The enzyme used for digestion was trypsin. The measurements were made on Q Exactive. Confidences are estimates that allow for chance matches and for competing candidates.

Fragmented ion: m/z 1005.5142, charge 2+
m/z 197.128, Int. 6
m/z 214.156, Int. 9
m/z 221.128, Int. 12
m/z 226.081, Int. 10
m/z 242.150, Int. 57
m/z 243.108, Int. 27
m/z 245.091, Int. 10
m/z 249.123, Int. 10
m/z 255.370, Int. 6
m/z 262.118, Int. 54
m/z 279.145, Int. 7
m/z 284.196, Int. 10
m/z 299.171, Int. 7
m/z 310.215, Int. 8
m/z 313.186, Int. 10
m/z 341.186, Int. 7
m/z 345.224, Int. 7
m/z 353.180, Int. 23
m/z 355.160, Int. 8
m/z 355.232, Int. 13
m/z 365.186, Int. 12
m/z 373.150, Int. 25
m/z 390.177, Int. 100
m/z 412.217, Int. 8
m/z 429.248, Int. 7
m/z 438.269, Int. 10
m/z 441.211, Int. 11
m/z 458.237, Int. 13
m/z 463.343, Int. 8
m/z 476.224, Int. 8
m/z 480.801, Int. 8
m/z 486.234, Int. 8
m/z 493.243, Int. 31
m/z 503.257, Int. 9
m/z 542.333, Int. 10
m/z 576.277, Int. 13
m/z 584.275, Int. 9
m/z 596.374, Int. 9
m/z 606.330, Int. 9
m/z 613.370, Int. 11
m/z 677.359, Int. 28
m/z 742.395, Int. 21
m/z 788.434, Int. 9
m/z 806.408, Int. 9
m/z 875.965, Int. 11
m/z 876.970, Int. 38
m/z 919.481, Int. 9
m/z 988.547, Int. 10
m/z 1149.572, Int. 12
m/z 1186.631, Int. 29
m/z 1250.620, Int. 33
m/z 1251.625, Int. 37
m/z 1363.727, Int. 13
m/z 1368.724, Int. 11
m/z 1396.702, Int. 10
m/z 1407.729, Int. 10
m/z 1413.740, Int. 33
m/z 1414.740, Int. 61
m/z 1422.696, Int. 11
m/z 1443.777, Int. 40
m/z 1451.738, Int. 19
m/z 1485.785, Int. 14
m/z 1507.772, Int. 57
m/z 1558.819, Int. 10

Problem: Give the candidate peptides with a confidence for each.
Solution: {"FNQIGSLTETLEAIQM(ox)AK": "99%"}

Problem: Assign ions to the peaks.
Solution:
214.16	internal-QI-CO
242.15	internal-QI
243.11	internal-NQ
245.09	b2-NH3
262.12	b2
299.17	internal-QIG
313.19	internal-AIQ
365.19	y3
373.15	b3-NH3
390.18	b3
476.22	y4-NH3
486.23	b4-NH3
493.24	y4
503.26	b4
542.33	y5-CH4SO
606.33	y5
613.37	y6-CH4SO
677.36	y6
742.40	b7-H2O
806.41	y7
919.48	y8
1149.57	y10
1186.63	b11-H2O
1250.62	y11
1251.63	y11 M+1
1363.73	y12
1507.77	y14
Apparently also in the isolation window: GLLQLAPEQATVLVGGEWK, charge 2, m/z 1005.05; its peaks: b3 284.20, y5 576.28, b6 596.37, y9 988.55, y13 1413.74